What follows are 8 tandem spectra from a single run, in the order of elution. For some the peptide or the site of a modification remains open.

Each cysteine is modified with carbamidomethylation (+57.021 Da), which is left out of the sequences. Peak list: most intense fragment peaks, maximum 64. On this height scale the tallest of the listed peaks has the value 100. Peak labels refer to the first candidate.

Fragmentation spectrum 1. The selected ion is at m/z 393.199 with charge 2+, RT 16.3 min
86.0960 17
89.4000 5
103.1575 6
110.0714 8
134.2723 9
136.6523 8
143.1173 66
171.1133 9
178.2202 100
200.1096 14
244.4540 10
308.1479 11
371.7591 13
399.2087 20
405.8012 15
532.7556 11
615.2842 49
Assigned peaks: 399.2087 -> y3; 615.2842 -> y5; 308.1479 -> y5++; 171.1133 -> b2; 143.1173 -> a2; 86.0960 -> imm L/I; 110.0714 -> imm H
Candidate: GLSEHSR - likely

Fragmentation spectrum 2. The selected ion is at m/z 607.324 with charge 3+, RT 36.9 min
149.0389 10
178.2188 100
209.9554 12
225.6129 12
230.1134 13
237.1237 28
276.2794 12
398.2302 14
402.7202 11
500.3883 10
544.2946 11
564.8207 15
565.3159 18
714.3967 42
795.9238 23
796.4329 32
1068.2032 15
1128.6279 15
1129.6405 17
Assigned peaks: 398.2302 -> y7++; 1128.6279 -> y10; 564.8207 -> y10++; 714.3967 -> y12++; 795.9238 -> y13++; 230.1134 -> b3; 1129.6405 -> y10 iso1
Candidate: GATYGK(+114.04)PVHHGVNQLK - very likely
Cleavages seen: 4 of 15; Taxon: Homo sapiens; Stretches of unproven order: G1-T3, G5-K6, P7-H9, H10-K16

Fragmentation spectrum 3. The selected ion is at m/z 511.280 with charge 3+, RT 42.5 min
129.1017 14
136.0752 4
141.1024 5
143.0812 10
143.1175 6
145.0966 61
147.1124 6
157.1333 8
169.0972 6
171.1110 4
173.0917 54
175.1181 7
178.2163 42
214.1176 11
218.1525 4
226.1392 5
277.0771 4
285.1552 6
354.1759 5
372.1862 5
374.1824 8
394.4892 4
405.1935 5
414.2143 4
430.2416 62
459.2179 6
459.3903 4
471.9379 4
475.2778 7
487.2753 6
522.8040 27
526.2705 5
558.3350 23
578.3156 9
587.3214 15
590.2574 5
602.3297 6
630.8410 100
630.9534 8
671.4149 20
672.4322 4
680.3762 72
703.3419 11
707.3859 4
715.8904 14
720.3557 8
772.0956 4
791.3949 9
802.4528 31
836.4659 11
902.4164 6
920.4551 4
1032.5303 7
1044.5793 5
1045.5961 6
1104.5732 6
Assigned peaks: 175.1181 -> y1; 430.2416 -> y4; 558.3350 -> y5; 671.4149 -> y6; 802.4528 -> y7; 1044.5793 -> y8; 522.8040 -> y8++; 587.3214 -> y9++; 630.8410 -> y10++; 680.3762 -> y11++; 715.8904 -> y12++; 173.0917 -> b2; 578.3156 -> y9-H2O++; 707.3859 -> y12-NH3++; 145.0966 -> a2; 143.1175 -> internal AV-CO; 171.1110 -> internal AV; 354.1759 -> internal EK(+114.04)-H2O; 372.1862 -> internal EK(+114.04); 374.1824 -> internal K(+114.04)M; 459.2179 -> internal SEK(+114.04); 590.2574 -> internal SEK(+114.04)M
Candidate: TAVSEK(+114.04)MLKPTGR - near certain
Cleavages seen: 10 of 12; Taxon: Homo sapiens; Stretches of unproven order: P10-G12

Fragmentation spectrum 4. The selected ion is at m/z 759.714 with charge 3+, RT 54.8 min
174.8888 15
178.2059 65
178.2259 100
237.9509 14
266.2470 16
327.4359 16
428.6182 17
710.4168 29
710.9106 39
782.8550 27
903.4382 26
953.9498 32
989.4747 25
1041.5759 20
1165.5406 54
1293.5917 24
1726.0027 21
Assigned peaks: 1165.5406 -> y9; 1293.5917 -> y10; 782.8550 -> y13++; 903.4382 -> y16++; 953.9498 -> y17++; 989.4747 -> y18++
Candidate: ISVATGALEAAQGSK(+114.04)SQCQTR - very likely
Cleavages seen: 6 of 20; Taxon: Homo sapiens; Stretches of unproven order: I1-V3, G6-L8, E9-A11, G13-R21

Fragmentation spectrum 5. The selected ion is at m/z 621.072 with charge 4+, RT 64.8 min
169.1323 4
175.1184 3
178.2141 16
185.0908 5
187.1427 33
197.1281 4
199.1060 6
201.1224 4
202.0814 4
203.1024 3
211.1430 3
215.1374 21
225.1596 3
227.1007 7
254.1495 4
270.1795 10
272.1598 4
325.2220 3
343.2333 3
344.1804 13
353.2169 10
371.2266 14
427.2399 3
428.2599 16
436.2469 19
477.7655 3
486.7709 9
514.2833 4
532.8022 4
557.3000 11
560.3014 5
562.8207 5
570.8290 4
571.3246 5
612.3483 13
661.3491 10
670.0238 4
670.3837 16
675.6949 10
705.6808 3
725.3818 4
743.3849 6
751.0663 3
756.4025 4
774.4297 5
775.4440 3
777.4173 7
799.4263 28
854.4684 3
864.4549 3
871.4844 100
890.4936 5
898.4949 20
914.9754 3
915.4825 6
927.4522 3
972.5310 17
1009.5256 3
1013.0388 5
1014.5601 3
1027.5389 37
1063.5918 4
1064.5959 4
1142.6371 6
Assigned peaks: 777.4173 -> y6; 890.4936 -> y7; 514.2833 -> y8++; 570.8290 -> y9++; 743.3849 -> y12++; 864.4549 -> y13++; 914.9754 -> y14++; 1013.0388 -> y16++; 675.6949 -> y16+++; 751.0663 -> y18+++; 203.1024 -> a2
Candidate: ETPEPVTK(+114.04)TEDIHLFQQQVK - very likely
Cleavages seen: 9 of 19; Taxon: Homo sapiens; Stretches of unproven order: E1-T2, P3-E4, P5-V6, T9-D11, F15-K20

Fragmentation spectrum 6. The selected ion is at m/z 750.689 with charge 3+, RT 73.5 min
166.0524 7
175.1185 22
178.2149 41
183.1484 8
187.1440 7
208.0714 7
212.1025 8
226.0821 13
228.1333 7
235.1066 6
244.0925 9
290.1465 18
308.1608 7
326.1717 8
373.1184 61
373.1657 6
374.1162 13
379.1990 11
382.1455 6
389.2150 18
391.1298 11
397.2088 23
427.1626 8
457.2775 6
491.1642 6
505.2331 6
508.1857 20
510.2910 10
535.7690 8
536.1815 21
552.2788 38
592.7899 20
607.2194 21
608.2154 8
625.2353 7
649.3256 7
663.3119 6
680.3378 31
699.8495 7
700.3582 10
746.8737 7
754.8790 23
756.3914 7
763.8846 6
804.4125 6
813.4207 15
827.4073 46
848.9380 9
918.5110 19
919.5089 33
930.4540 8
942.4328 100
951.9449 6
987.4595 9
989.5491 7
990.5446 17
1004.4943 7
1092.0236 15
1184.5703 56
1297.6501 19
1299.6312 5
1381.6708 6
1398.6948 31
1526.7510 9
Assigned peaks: 175.1185 -> y1; 290.1465 -> y2; 389.2150 -> y3; 552.2788 -> y4; 680.3378 -> y5; 827.4073 -> y6; 942.4328 -> y7; 1184.5703 -> y8; 592.7899 -> y8++; 1297.6501 -> y9; 649.3256 -> y9++; 1398.6948 -> y10; 699.8495 -> y10++; 1526.7510 -> y11; 763.8846 -> y11++; 813.4207 -> y12++; 848.9380 -> y13++; 244.0925 -> b2; 391.1298 -> b3; 625.2353 -> b5; 663.3119 -> y5-NH3; 1381.6708 -> y10-NH3; 754.8790 -> y11-H2O++; 804.4125 -> y12-H2O++; 226.0821 -> b2-H2O; 373.1184 -> b3-H2O; 536.1815 -> b4-H2O; 607.2194 -> b5-H2O; 228.1333 -> internal VQ; 235.1066 -> internal YA; 382.1455 -> internal M(+15.99)YA; 457.2775 -> internal TLK(+114.04)
Candidate: ENM(+15.99)YAVQTLK(+114.04)DFQYVDR - near certain
Cleavages seen: 15 of 16; Taxon: Homo sapiens; Stretches of unproven order: E1-N2

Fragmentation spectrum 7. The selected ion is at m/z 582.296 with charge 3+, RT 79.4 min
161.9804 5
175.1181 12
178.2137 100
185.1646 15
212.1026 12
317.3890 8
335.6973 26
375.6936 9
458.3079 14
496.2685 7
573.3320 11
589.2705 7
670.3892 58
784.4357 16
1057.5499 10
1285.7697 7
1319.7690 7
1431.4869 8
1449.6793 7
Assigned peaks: 175.1181 -> y1; 458.3079 -> y4; 573.3320 -> y5; 670.3892 -> y6; 335.6973 -> y6++; 784.4357 -> y7; 1057.5499 -> y10; 589.2705 -> b5; 185.1646 -> a2; 212.1026 -> internal NP
Candidate: LVTDCVAAMNPDAVLR - very likely
Cleavages seen: 7 of 15; Taxon: Homo sapiens; Stretches of unproven order: L1-C5, A7-M9, A13-L15

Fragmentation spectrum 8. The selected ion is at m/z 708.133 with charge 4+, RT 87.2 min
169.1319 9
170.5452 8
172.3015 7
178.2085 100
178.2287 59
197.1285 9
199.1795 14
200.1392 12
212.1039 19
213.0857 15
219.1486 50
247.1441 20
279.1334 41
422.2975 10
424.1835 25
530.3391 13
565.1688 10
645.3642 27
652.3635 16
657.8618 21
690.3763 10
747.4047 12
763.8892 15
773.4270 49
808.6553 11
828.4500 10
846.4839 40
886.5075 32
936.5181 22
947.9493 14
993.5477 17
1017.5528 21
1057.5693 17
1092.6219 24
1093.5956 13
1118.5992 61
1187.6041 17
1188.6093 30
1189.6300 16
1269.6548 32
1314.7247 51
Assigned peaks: 530.3391 -> y3; 645.3642 -> y4; 773.4270 -> y5; 886.5075 -> y6; 1017.5528 -> y7; 1118.5992 -> y8; 1314.7247 -> y10; 657.8618 -> y10++; 763.8892 -> y12++; 247.1441 -> b2; 993.5477 -> b10; 1092.6219 -> b11; 652.3635 -> b13++; 219.1486 -> a2; 169.1319 -> internal VP-CO; 197.1285 -> internal VP; 212.1039 -> internal PN; 213.0857 -> internal PD; 424.1835 -> internal PNPD
Candidate: VFGPTIVAHAVPNPDPVTMLQDIK(+114.04)R - very likely
Cleavages seen: 11 of 24; Taxon: Homo sapiens; Stretches of unproven order: V1-F2, G3-A10, P12-N13, P14-D15, P16-V17, I23-R25

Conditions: Taxonomy: Homo sapiens. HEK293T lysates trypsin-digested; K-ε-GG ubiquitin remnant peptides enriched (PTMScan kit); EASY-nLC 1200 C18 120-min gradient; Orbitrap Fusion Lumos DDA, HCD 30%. Experimental condition: strain: HEK293T; material: cells; genotype: mysterin RING finger and ATPase mutant (H4014N/K2426A/K2775A) overexpression; extract: K-ε-GG ubiquitin remnant peptide enrichment. enzyme=trypsin. Instrument = Orbitrap Fusion Lumos; fragmentation = HCD.